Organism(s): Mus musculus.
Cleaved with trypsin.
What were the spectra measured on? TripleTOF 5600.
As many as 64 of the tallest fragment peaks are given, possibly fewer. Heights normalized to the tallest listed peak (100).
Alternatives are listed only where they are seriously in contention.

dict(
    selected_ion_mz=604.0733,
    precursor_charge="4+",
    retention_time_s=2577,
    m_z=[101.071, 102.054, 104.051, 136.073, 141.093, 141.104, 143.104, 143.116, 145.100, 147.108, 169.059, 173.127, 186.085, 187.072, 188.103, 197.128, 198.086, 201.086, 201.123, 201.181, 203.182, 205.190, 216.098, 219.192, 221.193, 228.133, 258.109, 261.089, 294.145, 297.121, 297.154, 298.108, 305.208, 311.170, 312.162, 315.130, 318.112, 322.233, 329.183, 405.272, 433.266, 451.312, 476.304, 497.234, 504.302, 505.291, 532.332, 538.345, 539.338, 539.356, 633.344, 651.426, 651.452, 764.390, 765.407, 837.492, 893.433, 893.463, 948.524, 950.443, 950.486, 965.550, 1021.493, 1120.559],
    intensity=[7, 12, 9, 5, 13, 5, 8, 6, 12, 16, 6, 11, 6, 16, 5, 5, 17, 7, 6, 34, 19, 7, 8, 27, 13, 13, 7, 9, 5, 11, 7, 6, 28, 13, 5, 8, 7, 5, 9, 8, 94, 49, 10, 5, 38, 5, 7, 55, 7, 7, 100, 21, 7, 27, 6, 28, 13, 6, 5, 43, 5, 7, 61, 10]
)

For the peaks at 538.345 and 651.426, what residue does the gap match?
Gap of 113.081 observed, consistent with residue mass 113.084 for leucine or isoleucine (L/I).

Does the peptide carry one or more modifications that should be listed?
Reportable modification: yes; an iTRAQ 8-plex tag on the N-terminus and an iTRAQ 8-plex tag on K17.

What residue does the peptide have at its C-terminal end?
It is lysine (K).

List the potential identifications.
[iTRAQ8plex]-QAEMEGAVQSIQGELSK[iTRAQ8plex] (99%)

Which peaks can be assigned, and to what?
imm(Q)	101.071
imm(E)	102.054
imm(M)	104.051
int EG-H2O	169.059
int SI-CO	173.127
int QG	186.085
int EG	187.072
int QS-CO	188.103
int QS-H2O	198.086
int AE	201.086
int SI	201.123
int QS	216.098
int VQ	228.133
int EM	261.089
whole tag	305.208
a1	405.272
b1	433.266
y1	451.312
a2	476.304
b2	504.302
y2	538.345
b3	633.344
y3	651.426
b4	764.390
y5	837.492
b5	893.433
y6-NH3	948.524
b6	950.443
y6	965.550
b7	1021.493
b8	1120.559